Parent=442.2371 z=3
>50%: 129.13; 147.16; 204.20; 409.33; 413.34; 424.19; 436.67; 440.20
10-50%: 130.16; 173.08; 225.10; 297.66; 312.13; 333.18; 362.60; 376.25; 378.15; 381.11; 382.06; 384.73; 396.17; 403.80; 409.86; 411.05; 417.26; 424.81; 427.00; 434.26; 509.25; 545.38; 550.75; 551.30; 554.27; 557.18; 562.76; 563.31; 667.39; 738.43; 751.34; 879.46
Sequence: SHRQLEQLEGK
Posterior probability: 0.99
Elemental formula: C55H93N19O19
Error: -0.0 ppm
Intensity explained: 39%
Measured neutral mass: 1323.689 Da
Labelled peaks: 129.13 y1-H2O, 147.16 y1, 204.20 y2, 225.10 b2, 312.13 b5^2, 333.18 y3, 376.25 b6^2, 381.11 b3, 413.34 y10^3, 440.20 b7^2, 509.25 b4, 550.75 y9^2, 751.34 b6, 879.46 b7

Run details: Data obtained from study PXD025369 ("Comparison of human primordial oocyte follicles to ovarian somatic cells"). Biological source: Homo sapiens. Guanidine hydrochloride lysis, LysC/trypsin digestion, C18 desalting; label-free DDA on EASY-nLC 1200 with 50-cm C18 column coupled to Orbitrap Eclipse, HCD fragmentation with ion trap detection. The digestion used trypsin. The spectra come from Orbitrap Eclipse, and fragmentation was by HCD. MS2 resolution: low (0.5 m/z tolerance).